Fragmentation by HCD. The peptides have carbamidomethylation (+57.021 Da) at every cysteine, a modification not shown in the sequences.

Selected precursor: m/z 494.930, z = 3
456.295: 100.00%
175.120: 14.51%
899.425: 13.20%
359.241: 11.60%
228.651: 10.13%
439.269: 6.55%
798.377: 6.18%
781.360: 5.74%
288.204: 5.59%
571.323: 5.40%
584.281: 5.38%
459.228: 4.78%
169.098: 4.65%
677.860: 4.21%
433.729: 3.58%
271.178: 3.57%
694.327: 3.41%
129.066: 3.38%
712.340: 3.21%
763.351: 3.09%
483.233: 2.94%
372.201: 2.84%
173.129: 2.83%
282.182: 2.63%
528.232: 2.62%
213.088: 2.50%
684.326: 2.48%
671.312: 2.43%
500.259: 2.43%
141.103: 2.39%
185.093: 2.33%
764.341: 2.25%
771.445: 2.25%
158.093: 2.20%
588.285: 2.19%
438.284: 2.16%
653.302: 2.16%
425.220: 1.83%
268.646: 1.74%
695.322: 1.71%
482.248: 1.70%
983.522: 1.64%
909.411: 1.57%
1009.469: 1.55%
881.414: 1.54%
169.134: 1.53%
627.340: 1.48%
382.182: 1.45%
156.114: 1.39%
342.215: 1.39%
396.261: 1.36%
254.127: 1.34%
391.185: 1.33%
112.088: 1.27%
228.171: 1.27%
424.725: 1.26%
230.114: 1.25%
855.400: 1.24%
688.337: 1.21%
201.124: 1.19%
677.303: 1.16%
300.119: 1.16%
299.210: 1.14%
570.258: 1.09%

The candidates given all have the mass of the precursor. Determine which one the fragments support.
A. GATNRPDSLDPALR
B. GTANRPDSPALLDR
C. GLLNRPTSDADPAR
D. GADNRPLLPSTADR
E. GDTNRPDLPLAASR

It is A, GATNRPDSLDPALR.

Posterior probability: 0.99
Peak labels:
- 112.09: imm R-NH3
- 129.07: b2
- 141.10: int(PA-CO)
- 158.09: y1-NH3
- 169.10: int(PA)
- 173.13: int(SL-CO)
- 175.12: y1
- 185.09: int(PD-CO)
- 201.12: int(SL)
- 213.09: int(PD)
- 228.65: y4²⁺
- 230.11: b3
- 271.18: y2-NH3
- 282.18: int(PAL)
- 288.20: y2
- 300.12: int(PDS)
- 342.22: y3-NH3
- 359.24: y3
- 372.20: int(TNR)
- 391.19: b8-H2O²⁺
- 438.28: y4-H2O
- 439.27: y4-NH3
- 456.30: y4
- 482.25: b5-H2O
- 483.23: b5-NH3
- 500.26: b5
- 528.23: int(PDSLD)
- 571.32: y5
- 627.34: y11²⁺
- 677.86: y12²⁺
- 694.33: b7-H2O
- 712.34: b7
- 771.45: y7
- 781.36: b8-H2O
- 983.52: y9
- 1009.47: b10-H2O